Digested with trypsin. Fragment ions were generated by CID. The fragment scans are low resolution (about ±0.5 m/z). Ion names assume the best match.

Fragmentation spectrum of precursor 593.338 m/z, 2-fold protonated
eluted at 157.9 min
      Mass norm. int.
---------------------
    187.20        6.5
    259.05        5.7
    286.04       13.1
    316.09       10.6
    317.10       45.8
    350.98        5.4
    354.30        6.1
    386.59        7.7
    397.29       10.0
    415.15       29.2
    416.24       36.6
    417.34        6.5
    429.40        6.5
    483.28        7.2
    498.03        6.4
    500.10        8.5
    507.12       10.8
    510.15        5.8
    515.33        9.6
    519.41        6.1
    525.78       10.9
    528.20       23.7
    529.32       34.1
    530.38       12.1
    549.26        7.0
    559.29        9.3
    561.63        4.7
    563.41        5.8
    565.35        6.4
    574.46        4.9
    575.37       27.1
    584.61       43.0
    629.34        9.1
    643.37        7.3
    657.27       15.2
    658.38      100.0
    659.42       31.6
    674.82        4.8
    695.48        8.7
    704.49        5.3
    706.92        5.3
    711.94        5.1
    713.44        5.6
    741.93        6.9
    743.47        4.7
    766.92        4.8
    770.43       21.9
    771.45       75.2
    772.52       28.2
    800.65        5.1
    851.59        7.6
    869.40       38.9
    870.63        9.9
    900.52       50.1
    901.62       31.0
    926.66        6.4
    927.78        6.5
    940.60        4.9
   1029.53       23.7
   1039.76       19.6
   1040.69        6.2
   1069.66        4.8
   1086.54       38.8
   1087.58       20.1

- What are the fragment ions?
  y(3) 317.10; y(4) 416.24; y(5) 529.32; y(6) 658.38; y(7) 771.45; y(8) 900.52; y(9) 1029.53; y(9)²⁺ 515.33; y(10) 1086.54; b(3) 286.04; b(4) 415.15; b(5) 528.20; b(6) 657.27; b(7) 770.43; b(8) 869.40; b(5)-H2O 510.15; precursor-H2O²⁺ 584.61; y(4)+i 417.34; y(5)+i 530.38; y(6)+i 659.42; y(7)+i 772.52; y(8)+i 901.62; y(10)+i 1087.58

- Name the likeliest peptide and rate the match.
  VGEELEIVGIK
Probability: 99%

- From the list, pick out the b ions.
  b3, b4, b5, b6, b7 and b8.

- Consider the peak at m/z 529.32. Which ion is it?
  The m/z 529.32 peak is y(5), meaning the last 5 residues (IVGIK), charge 1+.

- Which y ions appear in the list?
  y3, y4, y5, y6, y7, y8, y9 and y10.